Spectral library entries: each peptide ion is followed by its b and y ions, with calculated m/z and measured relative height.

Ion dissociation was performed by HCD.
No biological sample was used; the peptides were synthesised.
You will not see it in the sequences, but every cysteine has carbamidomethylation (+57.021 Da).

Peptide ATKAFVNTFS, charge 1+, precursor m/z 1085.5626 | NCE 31
301.19,21 b3;
372.22,100 b4;
519.29,83 b5;
618.36,89 b6;
732.40,29 b7;
833.45,20 b8;
913.48,14 y8;
980.52,18 b9

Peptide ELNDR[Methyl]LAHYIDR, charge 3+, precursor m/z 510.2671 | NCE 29
175.12,24 y1;
243.13,4 b2;
290.15,3 y2;
352.18,43 y5(2+);
403.23,30 y3;
482.25,23 b8(2+);
529.30,14 y8(2+);
563.79,6 b9(2+);
566.29,83 y4;
586.81,12 y9(2+);
643.83,100 y10(2+);
677.84,6 b11(2+);
700.38,23 y11(2+);
703.35,28 y5;
774.39,4 y6;
826.44,27 b7

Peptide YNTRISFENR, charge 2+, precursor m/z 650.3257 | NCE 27
175.12,23 y1;
278.11,11 b2;
289.16,100 y2;
511.77,7 y8(2+);
535.26,9 b4;
648.35,7 b5;
652.30,20 y5;
735.38,6 b6;
765.39,18 y6;
882.45,8 b7;
1011.49,96 b8;
1125.53,17 b9

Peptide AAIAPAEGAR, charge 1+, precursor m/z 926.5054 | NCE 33
143.08,3 b2;
175.12,69 y1;
246.16,6 y2;
256.17,53 b3;
303.18,100 y3;
327.20,23 b4;
424.26,8 b5;
432.22,9 y4;
495.29,6 b6;
503.26,4 y5;
600.31,41 y6;
624.34,7 b7;
671.35,13 y7;
681.36,6 b8;
752.39,4 b9;
784.43,6 y8;
855.47,3 y9

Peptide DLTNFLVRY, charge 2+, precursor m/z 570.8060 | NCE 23
182.08,19 y1;
229.12,50 b2;
330.17,32 b3;
338.18,63 y2;
349.21,2 y5(2+);
406.23,2 y6(2+);
437.25,47 y3;
444.21,9 b4;
456.75,48 y7(2+);
480.27,52 b8(2+);
513.29,2 y8(2+);
550.33,71 y4;
591.28,18 b5;
697.40,64 y5;
704.36,13 b6;
803.43,18 b7;
811.45,68 y6;
912.49,100 y7;
959.53,15 b8

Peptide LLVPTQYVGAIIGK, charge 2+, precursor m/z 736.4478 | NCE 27
204.13,6 y2;
227.18,70 b2;
317.22,4 y3;
326.24,12 b3;
430.30,2 y4;
525.30,2 y10(2+);
558.36,7 y6;
573.83,100 y11(2+);
623.36,29 y12(2+);
657.43,5 y7;
820.49,8 y8;
948.55,5 y9;
1049.60,5 y10;
1146.65,60 y11;
1245.72,5 y12

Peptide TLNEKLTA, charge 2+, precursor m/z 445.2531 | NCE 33
191.10,48 y2;
215.14,97 b2;
304.19,5 y3;
329.18,11 b3;
350.21,3 b6(2+);
394.73,4 y7(2+);
432.28,62 y4;
458.22,9 b4;
561.32,24 y5;
586.32,73 b5;
675.37,100 y6;
699.40,27 b6;
788.45,8 y7;
800.45,3 b7

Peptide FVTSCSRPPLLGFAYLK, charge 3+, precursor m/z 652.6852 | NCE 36
147.11,77 y1;
247.14,72 b2;
260.20,77 y2;
348.19,9 b3;
423.26,45 y3;
494.30,25 y4;
559.83,3 y10(2+);
637.88,3 y11(2+);
641.37,9 y5;
681.40,13 y12(2+);
698.39,27 y6;
761.42,24 y13(2+);
804.93,40 y14(2+);
811.47,15 y7;
838.39,2 b7;
855.46,100 y15(2+);
904.99,13 y16(2+);
905.47,9 b16(2+);
924.56,2 y8;
1021.61,2 y9;
1118.66,27 y10;
1462.75,3 b13